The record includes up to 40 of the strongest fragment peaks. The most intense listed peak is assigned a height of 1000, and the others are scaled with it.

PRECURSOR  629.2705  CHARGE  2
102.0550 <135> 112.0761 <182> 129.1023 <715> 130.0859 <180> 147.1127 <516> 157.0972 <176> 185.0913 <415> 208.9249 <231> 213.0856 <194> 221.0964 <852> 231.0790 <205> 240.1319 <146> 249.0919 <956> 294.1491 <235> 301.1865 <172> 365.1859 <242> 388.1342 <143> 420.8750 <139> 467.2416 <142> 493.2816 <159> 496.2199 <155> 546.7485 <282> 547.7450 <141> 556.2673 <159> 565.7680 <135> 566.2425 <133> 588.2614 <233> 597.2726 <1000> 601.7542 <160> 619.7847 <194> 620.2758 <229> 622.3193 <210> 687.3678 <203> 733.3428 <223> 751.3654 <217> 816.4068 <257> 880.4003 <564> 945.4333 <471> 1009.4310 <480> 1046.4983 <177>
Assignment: M[Oxidation]TEEEEKAM[Oxidation]K (99%)
PTMs: oxidation on M1 and oxidation on M9; Calculated mass: 1256.5265 Da; Precursor mass error: -0.0 ppm; Intensity explained: 76%; Bond coverage: 8 of 9; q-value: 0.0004; Protein's organism: Homo sapiens; Neutral mass: 1256.526 Da
Fragment assignments:
102.0550 <135>[E immonium] 112.0761 <182>[?] 129.1023 <715>[y1-H2O] 130.0859 <180>[y1-NH3] 147.1127 <516>[y1] 157.0972 <176>[?] 185.0913 <415>[b2-CH4SO] 208.9249 <231>[?] 213.0856 <194>[?] 221.0964 <852>[a2] 231.0790 <205>[b2-H2O] 240.1319 <146>[?] 249.0919 <956>[b2] 294.1491 <235>[y2] 301.1865 <172>[y3-CH4SO] 365.1859 <242>[y3] 388.1342 <143>[int EEE] 420.8750 <139>[?] 467.2416 <142>[?] 493.2816 <159>[y4] 496.2199 <155>[y8-H2O^2] 546.7485 <282>[y9-H2O^2] 547.7450 <141>[?] 556.2673 <159>[?] 565.7680 <135>[?] 566.2425 <133>[?] 588.2614 <233>[?] 597.2726 <1000>[parent-CH4SO^2] 601.7542 <160>[?] 619.7847 <194>[?] 620.2758 <229>[parent-H2O^2] 622.3193 <210>[y5] 687.3678 <203>[y6-CH4SO] 733.3428 <223>[y6-H2O] 751.3654 <217>[y6] 816.4068 <257>[y7-CH4SO] 880.4003 <564>[y7] 945.4333 <471>[?] 1009.4310 <480>[y8] 1046.4983 <177>[y9-CH4SO]

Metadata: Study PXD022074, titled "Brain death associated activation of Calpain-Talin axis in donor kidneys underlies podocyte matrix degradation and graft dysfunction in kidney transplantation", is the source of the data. The origin of the sample is Homo sapiens. Sample details: run type: fraction series; material: kidney cortex biopsy, pooled; fraction: gel slice 10. The protein sample was treated with trypsin for digestion. Instrument of acquisition: Q Exactive HF.